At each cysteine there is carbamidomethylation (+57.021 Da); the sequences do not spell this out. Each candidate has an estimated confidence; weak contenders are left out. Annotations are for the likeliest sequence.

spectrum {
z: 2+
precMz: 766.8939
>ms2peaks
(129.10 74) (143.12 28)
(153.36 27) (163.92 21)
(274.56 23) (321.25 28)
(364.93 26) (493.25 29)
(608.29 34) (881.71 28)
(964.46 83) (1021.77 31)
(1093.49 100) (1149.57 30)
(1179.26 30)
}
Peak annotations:
493.25	y5
608.29	y6
964.46	y10
1093.49	y11
129.10	y1-H2O
143.12	a2
Call: GILGVEGGELN(deam)STASK - 0.85
Calculated monoisotopic mass: 1531.7730 Da
Error: +0.2 ppm
Intensity explained: 59%
Stretches of unproven order: G1-V5, G7-L10, S12-K16

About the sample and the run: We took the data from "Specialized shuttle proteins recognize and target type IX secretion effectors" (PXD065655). The sample under study is from Flavobacterium johnsoniae. Conditions of this sample: strain: CJ1827 (streptomycin-resistant derivative of ATCC 17061); material: cell lysate; medium: Casitone Yeast Extract (CYE); extract: anti-GFP co-immunoprecipitation after DSSO cross-linking. Peptides were produced with trypsin as the protease. For these measurements the instrument was Q Exactive Plus. The peak lists were processed by MaxQuant, which moves fragments of known charge to their 1+ m/z.